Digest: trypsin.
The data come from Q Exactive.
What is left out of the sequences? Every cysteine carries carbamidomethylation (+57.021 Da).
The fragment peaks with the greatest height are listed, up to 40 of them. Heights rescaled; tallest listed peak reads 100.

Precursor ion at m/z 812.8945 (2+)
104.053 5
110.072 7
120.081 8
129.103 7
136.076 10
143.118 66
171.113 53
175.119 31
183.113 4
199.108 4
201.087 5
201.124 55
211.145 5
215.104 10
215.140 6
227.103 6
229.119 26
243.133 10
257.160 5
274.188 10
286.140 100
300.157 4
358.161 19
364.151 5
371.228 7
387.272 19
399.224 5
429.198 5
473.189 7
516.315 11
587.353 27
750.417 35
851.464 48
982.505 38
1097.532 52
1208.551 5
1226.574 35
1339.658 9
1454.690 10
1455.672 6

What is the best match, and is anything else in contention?
AVDLEDMTYAEIVR
Match probability: 0.99

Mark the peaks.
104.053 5 imm(M)
110.072 7 n/a
120.081 8 n/a
129.103 7 n/a
136.076 10 imm(Y)
143.118 66 a2
171.113 53 b2
175.119 31 y1
183.113 4 n/a
199.108 4 n/a
201.087 5 internal AE
201.124 55 internal DL-CO
211.145 5 n/a
215.104 10 internal VD
215.140 6 internal LE-CO
227.103 6 n/a
229.119 26 internal DL
243.133 10 internal LE
257.160 5 y2-NH3
274.188 10 y2
286.140 100 b3
300.157 4 n/a
358.161 19 internal DLE
364.151 5 internal YAE
371.228 7 a4
387.272 19 y3
399.224 5 b4
429.198 5 n/a
473.189 7 internal DLED
516.315 11 y4
587.353 27 y5
750.417 35 y6
851.464 48 y7
982.505 38 y8
1097.532 52 y9
1208.551 5 n/a
1226.574 35 y10
1339.658 9 y11
1454.690 10 y12
1455.672 6 n/a

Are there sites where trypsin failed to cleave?
No missed cleavages.

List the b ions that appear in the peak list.
b2, b3 and b4.

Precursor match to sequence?
Calc. m/z 812.8980, error -4.3 ppm.

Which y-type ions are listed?
y1, y2, y3, y4, y5, y6, y7, y8, y9, y10, y11 and y12.